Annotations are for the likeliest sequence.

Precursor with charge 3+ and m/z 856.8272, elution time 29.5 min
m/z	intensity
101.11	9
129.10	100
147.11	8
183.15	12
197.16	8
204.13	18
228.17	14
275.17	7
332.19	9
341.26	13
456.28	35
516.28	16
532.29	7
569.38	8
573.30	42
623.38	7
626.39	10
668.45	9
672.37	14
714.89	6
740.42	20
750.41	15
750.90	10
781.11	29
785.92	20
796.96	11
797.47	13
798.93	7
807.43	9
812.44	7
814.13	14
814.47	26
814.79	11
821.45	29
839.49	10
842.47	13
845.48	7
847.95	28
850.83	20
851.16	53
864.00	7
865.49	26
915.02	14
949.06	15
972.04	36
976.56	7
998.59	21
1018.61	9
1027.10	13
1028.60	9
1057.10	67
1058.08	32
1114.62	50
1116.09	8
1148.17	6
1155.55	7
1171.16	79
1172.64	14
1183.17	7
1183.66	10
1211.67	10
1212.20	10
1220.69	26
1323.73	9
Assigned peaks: 101.11 a1+, 129.10 y1-H2O+, 147.11 y1+, 204.13 y2+, 228.17 b2+, 275.17 y3+, 332.19 y4+, 341.26 b3+, 456.28 b4+, 516.28 y6+, 573.30 y7+, 623.38 b11++, 626.39 b6+, 672.37 y8+, 740.42 b7+, 781.11 y24+++, 796.96 y17++, 797.47 y17++ 13C, 814.13 y25+++, 814.47 b15++, 839.49 b8+, 842.47 y10+, 850.83 prec-H2O+++, 851.16 prec-NH3+++, 864.00 b16++, 865.49 y18++, 915.02 y19++, 949.06 b18++, 972.04 y20++, 976.56 b9+, 998.59 b19++, 1027.10 b20++, 1028.60 y21++, 1057.10 y22++, 1114.62 y23++, 1171.16 y24++, 1183.17 b24++, 1211.67 b25++, 1220.69 y25++, 1323.73 y15+
Candidate sequences: {"KVLDGINVHIRPGEVVGLVGPSGAGK": "99%"}
Mods: none
Chemical formula: C114H194N34O33
Calculated monoisotopic mass: 2567.4548 Da
Mass error: +2.0 ppm
Protein match: ABC transporter related (Amuc_0156, B2ULV6)
Location: 371-396
Species: Akkermansia muciniphila
Residues the ladder does not order: I10-R11, P12-V15, G17-L18, P21-S22

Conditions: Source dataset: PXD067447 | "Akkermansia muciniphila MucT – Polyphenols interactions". The sample is from Akkermansia muciniphila ATCC BAA-835. The sample: strain: MucT (ATCC BAA-835); material: cells; medium: basal medium; treatment: vehicle control; time: 12 h. The peptides come from proteins digested with trypsin. The fragmentation method was HCD, and the measurements were made on Orbitrap Exploris 480.